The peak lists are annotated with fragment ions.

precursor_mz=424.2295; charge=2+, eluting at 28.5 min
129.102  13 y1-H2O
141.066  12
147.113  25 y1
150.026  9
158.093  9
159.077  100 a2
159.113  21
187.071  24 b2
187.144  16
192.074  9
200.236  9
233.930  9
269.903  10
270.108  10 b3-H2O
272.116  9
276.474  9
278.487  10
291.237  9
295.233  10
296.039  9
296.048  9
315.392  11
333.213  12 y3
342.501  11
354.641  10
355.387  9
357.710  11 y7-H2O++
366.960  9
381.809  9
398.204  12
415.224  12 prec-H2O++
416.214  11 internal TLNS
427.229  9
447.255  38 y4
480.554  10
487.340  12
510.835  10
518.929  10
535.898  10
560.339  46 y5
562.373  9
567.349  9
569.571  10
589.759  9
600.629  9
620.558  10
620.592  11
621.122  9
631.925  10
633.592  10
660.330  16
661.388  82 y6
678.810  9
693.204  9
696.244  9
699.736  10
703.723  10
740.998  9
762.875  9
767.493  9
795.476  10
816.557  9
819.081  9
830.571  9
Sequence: DATLNSVK [99%]
PTMs: none; Elemental formula: C35H62N10O14; Calculated mass: 846.4447 Da; Mass error: -0.3 ppm; Cleavages seen: 5 of 7; From protein: Uncharacterized protein (CHLRE_10g463370v5, A0A2K3DC16); Residues: 69-76; Observed mass: 846.444 Da

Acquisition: Derived from Chlamydomonas reinhardtii. Experimental condition: material: soluble secretome of mating gametes; extract: SDS-PAGE gel slice, tryptic digest. The digest was prepared with trypsin. Spectrometer: Orbitrap Fusion.